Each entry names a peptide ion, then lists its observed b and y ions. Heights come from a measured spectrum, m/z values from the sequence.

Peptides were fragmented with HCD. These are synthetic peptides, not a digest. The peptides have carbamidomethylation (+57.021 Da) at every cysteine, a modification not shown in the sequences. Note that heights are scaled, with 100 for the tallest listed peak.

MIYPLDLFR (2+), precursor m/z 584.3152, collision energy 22
• 175.119,1 y1
• 245.132,67 b2
• 322.187,1 y2
• 380.721,17 y6++
• 408.195,28 b3
• 435.271,2 y3
• 462.253,98 y7++
• 505.248,1 b4
• 518.795,2 y8++
• 550.298,2 y4
• 618.332,1 b5
• 663.382,4 y5
• 760.435,100 y6
• 846.443,1 b7
• 923.499,85 y7
• 1036.583,7 y8

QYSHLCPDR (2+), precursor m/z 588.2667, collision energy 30
• 175.119,61 y1
• 274.118,16 y4++
• 292.129,16 b2
• 387.199,50 y3
• 399.190,42 y6++
• 442.706,37 y7++
• 524.237,23 y8++
• 547.229,100 y4
• 660.313,80 y5
• 797.372,38 y6
• 884.404,89 y7

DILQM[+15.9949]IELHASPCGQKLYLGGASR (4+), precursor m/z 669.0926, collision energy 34
• 175.119,22 y1
• 229.118,78 b2
• 262.151,4 y2
• 322.191,5 y9+++
• 342.202,11 b3
• 390.210,5 y4
• 447.231,63 y5
• 469.578,4 y13+++
• 482.782,11 y9++
• 560.315,50 y6
• 567.955,9 y16+++
• 575.322,5 y11++
• 605.649,5 y17+++
• 613.303,5 b16+++
• 648.663,6 y18+++
• 655.338,9 y12++
• 686.358,16 y19+++
• 703.864,65 y13++
• 705.352,8 b18+++
• 723.378,100 y7
• 735.370,31 y20+++
• 747.380,30 y14++
• 778.056,7 y21+++
• 782.899,36 y15++
• 804.740,10 b22+++
• 815.751,18 y22+++
• 836.462,63 y8
• 851.428,49 y16++
• 853.445,4 y23+++
• 907.970,16 y17++
• 964.557,18 y9
• 972.491,19 y18++
• 1029.033,14 y19++
• 1102.551,10 y20++
• 1149.637,7 y11
• 1206.606,4 b22++
• 1309.668,4 y12
• 1406.721,16 y13
• 1493.753,5 y14
• 1564.790,4 y15

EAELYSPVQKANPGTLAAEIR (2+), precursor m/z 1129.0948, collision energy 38
• 175.119,23 y1
• 201.087,33 b2
• 288.203,33 y2
• 330.130,64 b3
• 443.214,11 b4
• 488.283,9 y4
• 559.320,12 y5
• 672.404,8 y6
• 773.452,5 y7
• 782.944,4 y15++
• 830.473,8 y8
• 927.526,100 y9
• 1041.569,37 y10
• 1112.606,70 y11
• 1240.701,37 y12
• 1368.759,29 y13
• 1467.828,10 y14
• 1564.881,64 y15
• 1651.913,34 y16
• 1814.976,12 y17

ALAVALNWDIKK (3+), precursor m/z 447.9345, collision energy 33
• 147.113,17 y1
• 185.128,100 b2
• 194.650,1 y3++
• 252.163,1 y4++
• 256.166,21 b3
• 275.208,31 y2
• 345.203,1 y5++
• 355.234,7 b4
• 388.292,26 y3
• 402.224,9 y6++
• 426.271,2 b5
• 458.766,16 y7++
• 494.285,31 y8++
• 503.319,21 y4
• 543.819,12 y9++
• 579.338,9 y10++
• 635.880,1 y11++
• 689.398,27 y5
• 803.441,55 y6
• 916.525,29 y7
• 987.562,56 y8
• 1086.631,3 y9
• 1157.668,1 y10

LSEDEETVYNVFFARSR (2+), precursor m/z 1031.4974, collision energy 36
• 175.119,42 y1
• 201.123,27 b2
• 262.151,20 y2
• 445.193,10 b4
• 580.304,10 y9++
• 629.838,9 y10++
• 680.362,34 y11++
• 744.883,26 y12++
• 783.426,28 y6
• 809.405,100 y13++
• 866.918,10 y14++
• 931.439,6 y15++
• 974.955,27 y16++
• 1159.601,12 y9

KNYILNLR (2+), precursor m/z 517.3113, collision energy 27
• 175.119,6 y1
• 243.145,9 b2
• 288.203,3 y2
• 396.242,1 y6++
• 402.246,8 y3
• 406.208,6 b3
• 515.330,33 y4
• 519.293,5 b4
• 628.414,28 y5
• 632.377,2 b5
• 746.420,1 b6
• 791.477,58 y6
• 859.504,1 b7
• 905.520,100 y7